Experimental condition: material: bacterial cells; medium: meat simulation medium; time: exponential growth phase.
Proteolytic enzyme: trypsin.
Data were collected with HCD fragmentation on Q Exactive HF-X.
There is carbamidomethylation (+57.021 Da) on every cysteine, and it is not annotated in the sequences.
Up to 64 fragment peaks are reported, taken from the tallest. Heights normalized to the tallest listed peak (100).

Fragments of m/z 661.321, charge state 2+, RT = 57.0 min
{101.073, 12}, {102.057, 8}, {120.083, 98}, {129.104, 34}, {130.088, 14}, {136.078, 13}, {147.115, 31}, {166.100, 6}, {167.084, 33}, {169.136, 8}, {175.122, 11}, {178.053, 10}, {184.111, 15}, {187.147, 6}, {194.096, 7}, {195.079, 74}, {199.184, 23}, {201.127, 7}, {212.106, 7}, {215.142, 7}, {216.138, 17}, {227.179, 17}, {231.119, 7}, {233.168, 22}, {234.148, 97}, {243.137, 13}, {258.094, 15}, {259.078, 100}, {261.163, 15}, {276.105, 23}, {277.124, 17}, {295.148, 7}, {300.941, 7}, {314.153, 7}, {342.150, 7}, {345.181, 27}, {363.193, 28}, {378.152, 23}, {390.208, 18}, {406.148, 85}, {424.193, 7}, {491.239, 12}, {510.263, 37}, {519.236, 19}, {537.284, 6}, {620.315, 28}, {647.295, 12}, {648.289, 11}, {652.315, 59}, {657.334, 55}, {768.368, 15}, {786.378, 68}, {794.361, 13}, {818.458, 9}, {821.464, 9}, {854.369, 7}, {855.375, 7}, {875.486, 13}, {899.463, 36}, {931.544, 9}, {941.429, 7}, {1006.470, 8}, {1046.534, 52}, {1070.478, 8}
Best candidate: QM(ox)FLEFFESK
Confidence: confident
PTMs: oxidation on M2
Formula: C62H88N12O18S
Calculated mass: 1320.6060 Da
Share of listed intensity explained: 73%
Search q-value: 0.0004
Taxon: Brochothrix thermosphacta
Measured neutral mass: 1320.627 Da
Residues the ladder does not order: Q1-M2
Annotated peaks:
{101.073, 12} (a1), {102.057, 8} (imm. E), {120.083, 98} (imm. F), {129.104, 34} (y1-H2O), {130.088, 14} (y1-NH3), {136.078, 13} (unknown), {147.115, 31} (y1), {166.100, 6} (unknown), {167.084, 33} (unknown), {169.136, 8} (unknown), {175.122, 11} (unknown), {178.053, 10} (unknown), {184.111, 15} (unknown), {187.147, 6} (unknown), {194.096, 7} (unknown), {195.079, 74} (unknown), {199.184, 23} (unknown), {201.127, 7} (unknown), {212.106, 7} (b2-CH4SO), {215.142, 7} (int(LE-CO)), {216.138, 17} (y2-H2O), {227.179, 17} (unknown), {231.119, 7} (unknown), {233.168, 22} (int(FL-CO)), {234.148, 97} (y2), {243.137, 13} (int(LE)), {258.094, 15} (b2-H2O), {259.078, 100} (b2-NH3), {261.163, 15} (int(FL)), {276.105, 23} (b2), {277.124, 17} (int(EF)), {295.148, 7} (int(FF)), {300.941, 7} (unknown), {314.153, 7} (unknown), {342.150, 7} (unknown), {345.181, 27} (y3-H2O), {363.193, 28} (y3), {378.152, 23} (unknown), {390.208, 18} (int(FLE)), {406.148, 85} (b3-NH3), {424.193, 7} (int(EFF)), {491.239, 12} (unknown), {510.263, 37} (y4), {519.236, 19} (b4-NH3), {537.284, 6} (unknown), {620.315, 28} (unknown), {647.295, 12} (b5-H2O), {648.289, 11} (unknown), {652.315, 59} (precursor-H2O(2+)), {657.334, 55} (y5), {768.368, 15} (y6-H2O), {786.378, 68} (y6), {794.361, 13} (b6-H2O), {818.458, 9} (unknown), {821.464, 9} (unknown), {854.369, 7} (unknown), {855.375, 7} (unknown), {875.486, 13} (unknown), {899.463, 36} (y7), {931.544, 9} (unknown), {941.429, 7} (b7-H2O), {1006.470, 8} (unknown), {1046.534, 52} (y8), {1070.478, 8} (b8-H2O)